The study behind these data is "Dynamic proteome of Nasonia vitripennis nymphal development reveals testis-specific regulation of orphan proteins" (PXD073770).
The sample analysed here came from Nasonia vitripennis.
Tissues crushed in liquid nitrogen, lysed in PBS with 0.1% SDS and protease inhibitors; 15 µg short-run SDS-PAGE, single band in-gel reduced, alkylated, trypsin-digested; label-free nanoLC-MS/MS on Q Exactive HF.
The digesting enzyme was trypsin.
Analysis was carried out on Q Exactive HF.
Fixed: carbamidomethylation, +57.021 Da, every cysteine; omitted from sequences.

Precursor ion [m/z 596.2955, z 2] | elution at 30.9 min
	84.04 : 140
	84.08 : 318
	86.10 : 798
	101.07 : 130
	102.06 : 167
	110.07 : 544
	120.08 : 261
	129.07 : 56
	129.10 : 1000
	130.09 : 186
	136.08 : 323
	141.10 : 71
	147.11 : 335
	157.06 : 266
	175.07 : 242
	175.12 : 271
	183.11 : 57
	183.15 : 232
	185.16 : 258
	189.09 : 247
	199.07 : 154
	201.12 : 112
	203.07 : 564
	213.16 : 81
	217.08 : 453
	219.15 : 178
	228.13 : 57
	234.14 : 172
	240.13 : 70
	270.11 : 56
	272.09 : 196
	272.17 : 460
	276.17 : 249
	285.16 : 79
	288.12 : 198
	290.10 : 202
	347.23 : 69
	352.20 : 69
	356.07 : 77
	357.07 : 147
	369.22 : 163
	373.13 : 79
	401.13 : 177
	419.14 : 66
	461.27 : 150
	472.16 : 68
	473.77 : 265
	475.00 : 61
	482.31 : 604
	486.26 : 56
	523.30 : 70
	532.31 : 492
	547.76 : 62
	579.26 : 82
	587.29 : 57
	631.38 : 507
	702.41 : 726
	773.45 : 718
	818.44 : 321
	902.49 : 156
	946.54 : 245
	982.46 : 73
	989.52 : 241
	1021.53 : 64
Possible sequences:
1. SDSEAAVANLSK (prob. 0.99)
PTMs: none
Formula: C48H82N14O21
Calculated monoisotopic mass: 1190.5779 Da
Share of listed intensity explained: 61%
Bonds covered: 10 of 11
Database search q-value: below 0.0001
Protein match: Alcohol dehydrogenase (100122040, A0A7M7G6Z1)
Peak assignments: 147.11 [y1] | 234.14 [y2] | 347.23 [y3] | 461.27 [y4] | 532.31 [y5] | 631.38 [y6] | 702.41 [y7] | 773.45 [y8] | 902.49 [y9] | 989.52 [y10] | 203.07 [b2] | 290.10 [b3] | 419.14 [b4] | 129.10 [y1-H2O] | 130.09 [y1-NH3] | 486.26 [y10-H2O 2+] | 272.09 [b3-H2O] | 401.13 [b4-H2O] | 472.16 [b5-H2O] | 175.07 [a2] | 587.29 [parent-H2O 2+] | 183.11 [internal LS-H2O] | 189.09 [internal SE-CO] | 199.07 [internal SE-H2O] | 201.12 [internal LS] | 217.08 [internal SE] | 228.13 [internal NL] | 270.11 [internal SEA-H2O] | 285.16 [internal VAN] | 288.12 [internal SEA] | 84.04 [imm E-H2O] | 84.08 [imm K-NH3] | 86.10 [imm L/I] | 102.06 [imm E]